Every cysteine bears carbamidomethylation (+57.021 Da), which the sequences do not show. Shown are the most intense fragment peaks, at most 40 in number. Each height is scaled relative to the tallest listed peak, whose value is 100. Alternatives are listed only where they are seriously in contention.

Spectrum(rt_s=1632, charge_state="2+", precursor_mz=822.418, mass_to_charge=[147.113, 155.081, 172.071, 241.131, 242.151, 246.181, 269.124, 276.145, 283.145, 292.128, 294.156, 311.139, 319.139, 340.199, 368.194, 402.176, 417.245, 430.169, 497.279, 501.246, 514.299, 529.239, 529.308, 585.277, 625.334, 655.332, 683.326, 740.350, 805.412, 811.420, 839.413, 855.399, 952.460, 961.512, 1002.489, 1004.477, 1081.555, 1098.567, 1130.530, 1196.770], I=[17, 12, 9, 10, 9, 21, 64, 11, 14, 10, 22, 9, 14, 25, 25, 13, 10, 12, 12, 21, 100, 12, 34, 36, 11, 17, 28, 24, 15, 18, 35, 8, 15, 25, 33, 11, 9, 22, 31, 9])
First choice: AGFGNVHGVYQPGNVK
Match probability: 99%
Modified residues: none
Bonds covered: 9 of 15
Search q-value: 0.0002
From protein: Fructose-bisphosphate aldolase (MMYC01_201349, G0Z837)
Precursor neutral mass: 1642.821 Da
Peptide ends: one end was not made by the enzyme
Annotated peaks: [(147.11, "y1"), (246.18, "y2"), (417.25, "y4"), (514.30, "y5"), (805.41, "y7"), (961.51, "y9"), (1098.57, "y10"), (683.33, "b7"), (740.35, "b8"), (839.41, "b9"), (1002.49, "b10"), (1130.53, "b11"), (497.28, "y5-NH3"), (625.33, "y6-NH3"), (1081.56, "y10-NH3"), (430.17, "b5-NH3"), (529.24, "b6-NH3"), (655.33, "a7"), (811.42, "a9"), (155.08, "int PG"), (172.07, "int GN"), (269.12, "int PGN"), (292.13, "int YQ"), (294.16, "int VHG"), (319.14, "int FGN"), (368.19, "int PGNV")]

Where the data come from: Derived from Madurella mycetomatis. Experimental condition: strain: MM55; material: mycelia; treatment: iron limitation; time: 7 days; medium: iron-deplete yeast nitrogen base with glucose and glutamine, pH 6.5; extract: SDS lysate, FASP tryptic digest. The proteins were cleaved with trypsin. Run on Q Exactive, fragmented with HCD.